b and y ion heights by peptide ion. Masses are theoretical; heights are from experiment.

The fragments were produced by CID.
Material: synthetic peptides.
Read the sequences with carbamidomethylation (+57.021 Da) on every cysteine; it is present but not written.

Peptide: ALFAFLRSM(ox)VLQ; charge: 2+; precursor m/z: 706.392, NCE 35
260.1605	16	y2
332.1969	5	b3
359.2289	9	y3
375.2024	7	y6++
403.2340	9	b4
505.2786	7	y8++
506.2643	9	y4
527.2811	11	b9++
540.7972	11	y9++
550.3024	14	b5
576.8154	45	b10++
593.2963	36	y5
614.3314	25	y10++
633.3574	52	b11++
663.3865	32	b6
670.8734	9	y11++
749.3975	30	y6
819.4875	36	b7
862.4815	27	y7
906.5196	11	b8
1009.5499	18	y8
1053.5551	30	b9
1080.5870	9	y9
1152.6234	80	b10
1265.7075	100	b11

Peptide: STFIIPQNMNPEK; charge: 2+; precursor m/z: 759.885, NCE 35
336.1554	4	b3
373.2082	3	y3
430.7002	4	y7++
449.2395	22	b4
479.2266	2	y8++
487.2511	3	y4
535.7686	2	y9++
562.3235	26	b5
618.2916	1	y5
665.8448	6	y11++
732.3345	2	y6
957.4459	100	y8
1032.5183	2	b9
1070.5299	15	y9
1146.5612	5	b10
1183.6140	3	y10
1372.6566	2	b12

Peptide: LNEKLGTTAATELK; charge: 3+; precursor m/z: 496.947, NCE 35
228.1343	7	b2
260.1969	9	y2
316.6843	2	y6++
357.1768	2	b3
367.2082	5	y7++
389.2395	2	y3
429.2400	5	b8++
464.7585	10	b9++
485.2718	100	b4
490.2871	10	y4
561.3243	21	y5
566.8323	9	y11++
598.3559	2	b5
615.3223	6	b12++
631.3535	42	y12++
632.3614	17	y6
688.3750	33	y13++
733.4091	4	y7
756.4250	3	b7
857.4727	2	b8

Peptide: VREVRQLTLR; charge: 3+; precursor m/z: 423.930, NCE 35
175.1190	23	y1
195.1290	1	y3++
242.6475	1	b4++
256.1768	11	b2
288.2030	8	y2
315.7003	2	y5++
320.6981	30	b5++
385.2194	70	b3
389.2507	25	y3
393.7509	6	y6++
441.2694	5	b7++
443.2851	100	y7++
484.2878	13	b4
491.7932	24	b8++
502.3347	20	y4
507.8064	38	y8++
548.3353	23	b9++
630.3933	17	y5
640.3889	3	b5

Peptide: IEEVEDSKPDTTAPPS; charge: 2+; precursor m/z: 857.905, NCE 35
300.1554	39	y3
371.1925	2	y4
372.1765	2	b3
471.2449	2	b4
600.2875	2	b5
715.3145	3	b6
756.8569	3	b14++
785.3676	20	y8
802.3465	7	b7
805.3832	5	b15++
913.4625	5	y9
930.4415	16	b8
1000.4946	5	y10
1115.5215	6	y11
1142.5211	2	b10
1243.5688	1	b11
1244.5641	6	y12
1343.6326	2	y13
1344.6166	5	b12
1415.6537	100	b13

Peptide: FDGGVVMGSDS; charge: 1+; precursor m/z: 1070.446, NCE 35
476.2140	5	b5
496.1708	29	y5
575.2824	43	b6
595.2392	45	y6
694.3076	2	y7
706.3229	60	b7
751.3291	6	y8
763.3444	26	b8
808.3505	12	y9
850.3763	27	b9
965.4033	100	b10

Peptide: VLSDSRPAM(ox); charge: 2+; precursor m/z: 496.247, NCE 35
166.0532	3	y1
213.1598	27	b2
300.1918	4	b3
334.1431	12	y3
390.1713	7	y7++
413.7245	2	b8++
415.2187	5	b4
446.7133	9	y8++
490.2442	3	y4
577.2762	12	y5
658.3519	12	b6
692.3032	9	y6
779.3352	100	y7
826.4418	4	b8
892.4193	2	y8